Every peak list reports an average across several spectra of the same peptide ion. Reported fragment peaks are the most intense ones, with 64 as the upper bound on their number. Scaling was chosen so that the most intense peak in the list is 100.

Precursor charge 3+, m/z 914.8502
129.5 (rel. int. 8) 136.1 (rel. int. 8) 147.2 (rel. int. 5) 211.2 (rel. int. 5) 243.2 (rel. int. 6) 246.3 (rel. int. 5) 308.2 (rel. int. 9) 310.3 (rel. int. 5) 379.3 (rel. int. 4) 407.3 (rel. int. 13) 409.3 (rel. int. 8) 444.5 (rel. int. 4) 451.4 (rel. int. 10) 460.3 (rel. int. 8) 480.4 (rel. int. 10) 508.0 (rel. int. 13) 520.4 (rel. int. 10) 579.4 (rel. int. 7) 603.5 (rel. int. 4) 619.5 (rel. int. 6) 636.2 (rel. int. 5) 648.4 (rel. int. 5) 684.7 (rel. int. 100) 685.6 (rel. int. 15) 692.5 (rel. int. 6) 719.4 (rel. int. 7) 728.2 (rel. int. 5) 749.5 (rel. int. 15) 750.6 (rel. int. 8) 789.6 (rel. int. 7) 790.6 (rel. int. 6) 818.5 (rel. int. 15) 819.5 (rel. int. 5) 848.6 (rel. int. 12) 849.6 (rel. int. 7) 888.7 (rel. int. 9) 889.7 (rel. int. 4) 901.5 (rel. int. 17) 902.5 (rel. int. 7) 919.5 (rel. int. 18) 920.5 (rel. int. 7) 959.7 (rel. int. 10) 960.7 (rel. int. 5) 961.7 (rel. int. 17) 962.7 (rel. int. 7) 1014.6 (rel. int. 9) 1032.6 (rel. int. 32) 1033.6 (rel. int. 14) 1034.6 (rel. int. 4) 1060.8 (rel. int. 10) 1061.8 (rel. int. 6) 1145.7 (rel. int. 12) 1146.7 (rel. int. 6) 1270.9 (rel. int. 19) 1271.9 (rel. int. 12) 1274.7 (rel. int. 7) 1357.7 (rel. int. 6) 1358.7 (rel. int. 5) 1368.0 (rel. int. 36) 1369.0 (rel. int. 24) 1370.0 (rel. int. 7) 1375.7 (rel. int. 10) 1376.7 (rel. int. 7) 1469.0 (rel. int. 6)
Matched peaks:
129.5: b2++
136.1: Imm-Y
147.2: y1
246.3: y2
409.3: y3
460.3: b8++
480.4: y4
508.0: b9-H2O++
579.4: y5
636.2: y12++
648.4: b5
684.7: y13++
692.5: y6
719.4: b6
749.5: y7
750.6: y7 iso1
818.5: b7
819.5: b7 iso1
848.6: y8
849.6: y8 iso1
901.5: b8-H2O
919.5: b8
920.5: b8 iso1
961.7: y9
962.7: y9 iso1
1014.6: b9-H2O
1032.6: b9
1033.6: b9 iso1
1060.8: y10
1061.8: y10 iso1
1145.7: b10
1146.7: b10 iso1
1270.9: y12
1271.9: y12 iso1
1274.7: b11
1357.7: b12-H2O
1368.0: y13
1369.0: y13 iso1
1375.7: b12
1376.7: b12 iso1
1469.0: y14
Matches:
  KETC(cam)EAVTIIETPPLVIVGLVAYVK, probability 0.99
Formula: C126H212N28O37S; Theoretical neutral mass: 2741.5289 Da; Explained intensity: 77%

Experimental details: Sample source (organism): Zea mays. Fragmentation was done with HCD. Expect fragment mass errors of up to 0.5 m/z.